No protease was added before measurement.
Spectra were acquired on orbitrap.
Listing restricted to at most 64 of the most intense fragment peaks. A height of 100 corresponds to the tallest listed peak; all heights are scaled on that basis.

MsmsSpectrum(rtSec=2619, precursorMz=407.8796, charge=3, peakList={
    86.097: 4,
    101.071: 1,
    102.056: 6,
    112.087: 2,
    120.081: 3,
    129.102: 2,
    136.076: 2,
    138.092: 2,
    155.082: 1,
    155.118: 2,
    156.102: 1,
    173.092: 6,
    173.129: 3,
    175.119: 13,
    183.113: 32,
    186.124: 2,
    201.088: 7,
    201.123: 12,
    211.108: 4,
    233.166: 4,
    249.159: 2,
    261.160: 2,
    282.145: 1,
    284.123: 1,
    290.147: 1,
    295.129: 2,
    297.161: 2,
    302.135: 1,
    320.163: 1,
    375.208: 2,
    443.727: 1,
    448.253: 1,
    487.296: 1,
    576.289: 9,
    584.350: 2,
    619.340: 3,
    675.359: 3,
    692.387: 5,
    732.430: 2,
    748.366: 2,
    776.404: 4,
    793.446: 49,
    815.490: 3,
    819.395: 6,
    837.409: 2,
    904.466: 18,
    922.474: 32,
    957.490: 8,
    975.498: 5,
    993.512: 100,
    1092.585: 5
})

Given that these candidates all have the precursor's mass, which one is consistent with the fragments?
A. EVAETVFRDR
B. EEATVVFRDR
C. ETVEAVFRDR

Chosen: A (EVAETVFRDR).

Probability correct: 99%
Matched peaks: {"a1": 102.06, "Imm-R-NH3": 112.09, "Imm-F": 120.08, "int AE-CO": 173.09, "y1": 175.12, "int AE": 201.09, "a2": 201.12, "b2-H2O": 211.11, "b3-H2O": 282.15, "int AET-H2O": 284.12, "y2": 290.15, "y4 2+": 297.16, "int AET": 302.14, "y4-NH3": 576.29, "y5-NH3": 675.36, "y5": 692.39, "y6-NH3": 776.40, "y6": 793.45, "y7-H2O": 904.47, "y7": 922.47, "y8-H2O": 975.50, "y8": 993.51, "y9": 1092.59}